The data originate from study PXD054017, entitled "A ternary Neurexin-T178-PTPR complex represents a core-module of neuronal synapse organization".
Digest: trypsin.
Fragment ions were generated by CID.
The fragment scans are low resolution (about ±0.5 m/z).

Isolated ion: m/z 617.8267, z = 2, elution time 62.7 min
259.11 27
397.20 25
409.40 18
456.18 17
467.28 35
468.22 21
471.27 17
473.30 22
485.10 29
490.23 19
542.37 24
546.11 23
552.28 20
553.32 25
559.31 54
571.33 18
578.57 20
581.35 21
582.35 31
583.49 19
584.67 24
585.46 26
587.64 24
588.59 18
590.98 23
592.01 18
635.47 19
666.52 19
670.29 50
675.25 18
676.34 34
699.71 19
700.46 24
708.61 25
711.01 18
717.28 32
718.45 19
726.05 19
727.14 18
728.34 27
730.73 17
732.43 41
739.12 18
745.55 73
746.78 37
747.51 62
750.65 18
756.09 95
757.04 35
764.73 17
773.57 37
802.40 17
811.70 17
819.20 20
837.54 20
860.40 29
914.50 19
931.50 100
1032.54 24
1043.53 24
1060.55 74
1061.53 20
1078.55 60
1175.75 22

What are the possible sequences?
* RFALAWWER 99%

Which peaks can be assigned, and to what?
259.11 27 n/a
397.20 25 n/a
409.40 18 n/a
456.18 17 n/a
467.28 35 n/a
468.22 21 n/a
471.27 17 b(4)-NH3
473.30 22 n/a
485.10 29 n/a
490.23 19 y(3)
542.37 24 b(5)-NH3
546.11 23 n/a
552.28 20 n/a
553.32 25 n/a
559.31 54 b(5)
571.33 18 n/a
578.57 20 n/a
581.35 21 n/a
582.35 31 n/a
583.49 19 n/a
584.67 24 n/a
585.46 26 n/a
587.64 24 n/a
588.59 18 n/a
590.98 23 n/a
592.01 18 n/a
635.47 19 n/a
666.52 19 n/a
670.29 50 n/a
675.25 18 n/a
676.34 34 y(4)
699.71 19 n/a
700.46 24 n/a
708.61 25 n/a
711.01 18 n/a
717.28 32 n/a
718.45 19 n/a
726.05 19 n/a
727.14 18 n/a
728.34 27 b(6)-NH3
730.73 17 n/a
732.43 41 n/a
739.12 18 n/a
745.55 73 b(6)
746.78 37 n/a
747.51 62 y(5)
750.65 18 n/a
756.09 95 n/a
757.04 35 n/a
764.73 17 n/a
773.57 37 n/a
802.40 17 n/a
811.70 17 n/a
819.20 20 n/a
837.54 20 n/a
860.40 29 y(6)
914.50 19 b(7)-NH3 or y(7)-NH3
931.50 100 y(7)
1032.54 24 a(8)
1043.53 24 b(8)-NH3
1060.55 74 b(8)
1061.53 20 n/a
1078.55 60 y(8)
1175.75 22 n/a

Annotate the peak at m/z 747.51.
What appears at m/z 747.51 is y(5), namely the last 5 residues (AWWER), charge 1+.

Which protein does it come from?
SRC kinase signaling inhibitor 1 (Srcin1, Q9QWI6, Mus musculus), residues 9 to 17 (shared; other genes: 2).

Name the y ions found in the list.
y3, y4, y5, y6, y7 and y8.

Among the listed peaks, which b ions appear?
b5, b6 and b8.